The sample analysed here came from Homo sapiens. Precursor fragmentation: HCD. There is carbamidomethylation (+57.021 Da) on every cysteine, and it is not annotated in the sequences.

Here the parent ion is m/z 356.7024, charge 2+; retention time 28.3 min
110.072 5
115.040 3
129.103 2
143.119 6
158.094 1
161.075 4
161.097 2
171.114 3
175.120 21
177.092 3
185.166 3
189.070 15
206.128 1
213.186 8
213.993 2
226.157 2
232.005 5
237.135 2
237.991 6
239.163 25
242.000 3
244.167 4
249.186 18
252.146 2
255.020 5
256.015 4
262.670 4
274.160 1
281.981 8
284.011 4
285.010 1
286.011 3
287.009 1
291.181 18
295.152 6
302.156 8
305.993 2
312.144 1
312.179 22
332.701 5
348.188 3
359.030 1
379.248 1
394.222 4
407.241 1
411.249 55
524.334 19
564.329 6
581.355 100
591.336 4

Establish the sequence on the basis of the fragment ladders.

The neutral mass calculated from the precursor m/z 356.7024 and charge 2+ is 711.390 Da.

y-ion series, C-terminus onward, starting at 19.018 (water plus a proton):
y1 175.120: +156.102 = R
y2 312.179: +137.059 = H
y3 411.249: +99.070 = V
y4 524.334: +113.085 = L/I
y5 581.355: +57.021 = G
Difference between MH+ and the last y ion: 131.04 = M

b series from the N-terminal end, starting value H+ (1.007):
b2 189.070: +188.063 = a gap that could be G + M, or S + T
b3 302.156: +113.086 = L/I
From the last b ion to the whole peptide (MH+, less water): 392.23 = a gap, not read here

MGIVHR is the matched peptide, and its calculated mass is 711.385 Da. The masses do not tell L from I, so that choice is not read from the ladders.

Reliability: 98%
Fragment assignments: imm. H at 110.072; GI-CO internal at 143.119; y1-NH3 at 158.094; a2 at 161.075; GI internal at 171.114; y1 at 175.120; b2 at 189.070; VH internal at 237.135; y4++ at 262.670; a3 at 274.160; y5++ at 291.181; y2-NH3 at 295.152; b3 at 302.156; y2 at 312.179; prec-NH3++ at 348.188; y3-NH3 at 394.222; GIVH internal at 407.241; y3 at 411.249; y4 at 524.334; y5-NH3 at 564.329; y5 at 581.355